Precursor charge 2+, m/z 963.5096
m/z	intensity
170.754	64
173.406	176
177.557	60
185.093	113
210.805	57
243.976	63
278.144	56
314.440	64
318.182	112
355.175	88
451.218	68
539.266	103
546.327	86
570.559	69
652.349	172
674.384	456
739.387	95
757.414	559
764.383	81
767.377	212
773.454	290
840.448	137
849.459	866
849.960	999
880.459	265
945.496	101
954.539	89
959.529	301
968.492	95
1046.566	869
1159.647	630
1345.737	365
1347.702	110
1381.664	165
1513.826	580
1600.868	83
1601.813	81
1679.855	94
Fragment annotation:
546.327,y5
674.384,y7
773.454,y8
959.529,y9
1046.566,y10
1159.647,y11
1345.737,y12
1513.826,y14
757.414,y14^2
1600.868,y15
849.459,y16^2
767.377,b7
880.459,b8
840.448,y16-18^2
185.093,internal-PS
355.175,internal-PAW
539.266,internal-PSPAW
652.349,internal-PSPAWL
849.960,y16^2 M+1
Proposed peptide: LDPSPAWLSWVGAAQSLK [99%]
Modified residues: none
Chemical formula: C90H136N22O25
Theoretical neutral mass: 1925.0047 Da
Precursor error: -0.0 ppm
Matched intensity: 81%
Protein: Putative cysteine desulfurase (csd2, A0A0D8FWW1)
Residues: 248-265
Observed mass: 1925.005 Da

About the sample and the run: The sample material stems from Ferrimicrobium acidiphilum DSM 19497. Conditions of this sample: strain: DSM 19497; material: cells. Enzymatic digestion was performed using trypsin. Which instrument and fragmentation? Orbitrap Fusion and HCD.